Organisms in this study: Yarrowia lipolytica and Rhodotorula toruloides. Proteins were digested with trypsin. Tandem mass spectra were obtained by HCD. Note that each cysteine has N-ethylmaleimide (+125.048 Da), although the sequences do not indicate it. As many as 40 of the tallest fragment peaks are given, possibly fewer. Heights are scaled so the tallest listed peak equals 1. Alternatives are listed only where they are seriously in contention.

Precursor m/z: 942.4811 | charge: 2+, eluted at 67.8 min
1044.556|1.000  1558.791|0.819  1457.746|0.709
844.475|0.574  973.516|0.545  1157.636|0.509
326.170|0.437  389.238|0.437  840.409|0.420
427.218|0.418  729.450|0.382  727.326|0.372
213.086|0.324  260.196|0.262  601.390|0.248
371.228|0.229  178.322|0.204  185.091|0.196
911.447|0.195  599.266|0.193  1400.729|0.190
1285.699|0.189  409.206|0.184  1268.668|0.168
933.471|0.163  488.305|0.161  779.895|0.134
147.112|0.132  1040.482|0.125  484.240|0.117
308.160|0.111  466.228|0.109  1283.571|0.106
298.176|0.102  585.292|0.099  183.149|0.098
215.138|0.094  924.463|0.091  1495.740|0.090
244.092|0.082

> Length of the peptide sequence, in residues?
Its length is 17 residues.

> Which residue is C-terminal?
K, lysine.

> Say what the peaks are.
147.112 y(1), 260.196 y(2), 389.238 y(3), 488.305 y(4), 601.390 y(5), 729.450 y(6), 844.475 y(7), 973.516 y(8), 1044.556 y(9), 1157.636 y(10), 1285.699 y(11), 1400.729 y(12), 1457.746 y(13), 1558.791 y(14), 779.895 y(14)(2+), 213.086 b(2), 326.170 b(3), 427.218 b(4), 484.240 b(5), 599.266 b(6), 727.326 b(7), 840.409 b(8), 911.447 b(9), 1040.482 b(10), 1283.571 b(12), 1495.740 b(14), 371.228 y(3)-18, 1268.668 y(11)-17, 308.160 b(3)-18, 409.206 b(4)-18, 466.228 b(5)-18, 185.091 a(2), 298.176 a(3), 933.471 precursor-18(2+), 215.138 internal-IT, 244.092 internal-DQ

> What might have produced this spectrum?
DPITGDQLAEDQLVEIK
Confidence in the match: 0.99

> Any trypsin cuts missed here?
None were missed.

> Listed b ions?
b2, b3, b4, b5, b6, b7, b8, b9, b10, b12 and b14.